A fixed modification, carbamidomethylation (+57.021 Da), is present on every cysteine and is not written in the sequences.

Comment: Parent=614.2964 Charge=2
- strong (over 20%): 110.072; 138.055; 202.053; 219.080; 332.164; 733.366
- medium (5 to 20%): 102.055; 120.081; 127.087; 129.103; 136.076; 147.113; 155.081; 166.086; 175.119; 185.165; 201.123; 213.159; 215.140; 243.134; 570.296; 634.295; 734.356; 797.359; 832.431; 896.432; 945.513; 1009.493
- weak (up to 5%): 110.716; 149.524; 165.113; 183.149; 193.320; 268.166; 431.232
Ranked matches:
  AM(ox)LVYPM(ox)SAGR | very strong
Modifications: oxidation on M2 and oxidation on M7
Share of listed intensity explained: 48%
Cleavages seen: 5 of 10
Protein: Peroxiredoxin (H16_B2239, Q0JZ03)
Taxon: Cupriavidus necator
Precursor neutral mass: 1226.578 Da
Identified fragments: 136.076 -> Imm-Y, 155.081 -> b2-CH4SO, 175.119 -> y1, 219.080 -> b2, 268.166 -> b3-CH4SO, 332.164 -> b3, 431.232 -> b4, 570.296 -> y6-CH4SO, 634.295 -> y6, 733.366 -> y7-CH4SO, 797.359 -> y7, 832.431 -> y8-CH4SO, 896.432 -> y8, 945.513 -> y9-CH4SO

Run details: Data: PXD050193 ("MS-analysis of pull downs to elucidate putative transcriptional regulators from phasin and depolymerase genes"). Taxon: Cupriavidus necator H16. Sample conditions: strain: Re2058/pCB113 (derived from H16); material: promoter pull-down eluate from crude protein extract; medium: mineral salts medium with canola oil and urea; treatment: promoter DNA pull-down. Cleavage enzyme: trypsin. MS used: Q Exactive HF. Charge deconvolution was applied to those fragments whose charge was readable.